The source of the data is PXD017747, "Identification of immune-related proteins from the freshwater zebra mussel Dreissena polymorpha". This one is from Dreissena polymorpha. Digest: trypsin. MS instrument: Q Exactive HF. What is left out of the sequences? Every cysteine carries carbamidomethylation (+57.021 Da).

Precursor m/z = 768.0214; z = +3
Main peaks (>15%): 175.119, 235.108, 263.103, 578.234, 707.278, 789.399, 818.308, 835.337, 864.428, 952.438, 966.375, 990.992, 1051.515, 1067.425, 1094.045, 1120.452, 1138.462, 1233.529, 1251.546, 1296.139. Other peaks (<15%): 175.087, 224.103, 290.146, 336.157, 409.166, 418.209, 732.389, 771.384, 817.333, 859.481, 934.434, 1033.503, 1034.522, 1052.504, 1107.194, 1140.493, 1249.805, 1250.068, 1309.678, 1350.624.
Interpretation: DFGPSLTAYVLATMQECQDR
Assignment confidence: near certain
Runners-up: none found
Calculated monoisotopic mass: 2301.0406 Da
Error: +0.8 ppm
Matched intensity: 72%
Species: Dreissena polymorpha
Measured neutral mass: 2301.042 Da
Peak assignments: 175.119: y1; 235.108: a2; 263.103: b2; 290.146: y2; 336.157: TAY internal; 409.166: y6-H2O(2+); 418.209: y3; 578.234: y4; 707.278: y5; 817.333: y6-H2O; 818.308: y6-NH3; 835.337: y6; 934.434: b9-H2O; 952.438: b9; 966.375: y7; 1033.503: b10-H2O; 1051.515: b10; 1067.425: y8; 1120.452: y9-H2O; 1138.462: y9; 1233.529: y10-H2O; 1251.546: y10; 1350.624: y11